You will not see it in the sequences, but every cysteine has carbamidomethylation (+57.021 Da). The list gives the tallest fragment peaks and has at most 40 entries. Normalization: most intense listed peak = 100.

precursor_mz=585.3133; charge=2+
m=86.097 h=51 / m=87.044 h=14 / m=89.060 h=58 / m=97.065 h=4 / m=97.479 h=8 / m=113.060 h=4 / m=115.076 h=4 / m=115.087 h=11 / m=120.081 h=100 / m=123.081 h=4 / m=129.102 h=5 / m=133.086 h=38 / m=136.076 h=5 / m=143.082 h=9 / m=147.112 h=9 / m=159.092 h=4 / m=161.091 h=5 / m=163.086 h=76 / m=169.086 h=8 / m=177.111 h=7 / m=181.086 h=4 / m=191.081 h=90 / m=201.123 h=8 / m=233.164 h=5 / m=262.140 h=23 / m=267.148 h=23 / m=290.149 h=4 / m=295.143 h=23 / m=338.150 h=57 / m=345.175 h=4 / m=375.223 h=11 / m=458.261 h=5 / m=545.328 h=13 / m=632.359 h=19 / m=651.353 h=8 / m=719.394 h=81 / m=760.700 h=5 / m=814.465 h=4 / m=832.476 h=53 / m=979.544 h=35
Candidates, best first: {"(+43.01)-FFLSSGLIDK": "99%"}
Cleavages seen: 8 of 9
Annotated peaks: 86.097 imm L/I, 120.081 imm F, 129.102 y1-H2O, 147.112 y1, 163.086 a1, 191.081 b1, 201.123 internal LS, 262.140 y2, 338.150 b2, 345.175 internal LSSG, 375.223 y3, 545.328 y5, 632.359 y6, 719.394 y7, 814.465 y8-H2O, 832.476 y8, 979.544 y9

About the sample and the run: organism=Homo sapiens. Conditions of this sample: strain: U2OS; treatment: hydroxyurea; time: 24 h; extract: His10-SUMO-2 conjugate purification (denaturing). Protease: trypsin. The fragments were produced by HCD.